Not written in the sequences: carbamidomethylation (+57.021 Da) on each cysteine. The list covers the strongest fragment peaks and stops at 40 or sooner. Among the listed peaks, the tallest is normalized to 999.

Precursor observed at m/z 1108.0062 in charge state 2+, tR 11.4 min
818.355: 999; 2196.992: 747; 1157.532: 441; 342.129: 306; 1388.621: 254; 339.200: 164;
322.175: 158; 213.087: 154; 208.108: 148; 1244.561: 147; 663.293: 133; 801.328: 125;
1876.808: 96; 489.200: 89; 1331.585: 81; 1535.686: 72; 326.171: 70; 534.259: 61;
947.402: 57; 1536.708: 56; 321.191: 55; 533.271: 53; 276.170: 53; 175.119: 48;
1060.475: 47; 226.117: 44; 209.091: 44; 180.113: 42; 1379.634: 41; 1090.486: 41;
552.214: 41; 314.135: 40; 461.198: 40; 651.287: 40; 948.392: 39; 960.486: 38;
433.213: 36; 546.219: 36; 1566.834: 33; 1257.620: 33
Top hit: QPLPDEFGSSPLEPGACNGSR (confidence 99%)
Modifications: only the fixed ones
Calculated mass: 2214.0011 Da
Precursor error: -1.5 ppm
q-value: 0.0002
Neutral mass: 2213.998 Da
Annotation: 175.119 is y1; 208.108 is b2-H2O; 209.091 is b2-NH3; 213.087 is PD internal; 226.117 is b2; 321.191 is b3-H2O; 322.175 is b3-NH3; 326.171 is LPD internal; 339.200 is b3; 342.129 is PDE internal; 433.213 is y4; 533.271 is b5-H2O; 534.259 is b5-NH3; 546.219 is PDEFG internal; 663.293 is b6-NH3; 801.328 is y8-NH3; 818.355 is y8; 947.402 is y9; 1060.475 is y10; 1157.532 is y11; 1244.561 is y12; 1331.585 is y13; 1379.634 is b13-H2O; 1388.621 is y14; 1535.686 is y15; 1876.808 is y18

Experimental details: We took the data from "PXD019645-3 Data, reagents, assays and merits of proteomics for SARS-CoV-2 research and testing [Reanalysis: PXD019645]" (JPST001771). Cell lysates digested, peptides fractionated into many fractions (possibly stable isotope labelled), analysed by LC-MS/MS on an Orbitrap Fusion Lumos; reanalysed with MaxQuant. Sample conditions: material: cells. Peptides were produced with trypsin as the protease. Run on Orbitrap Fusion Lumos.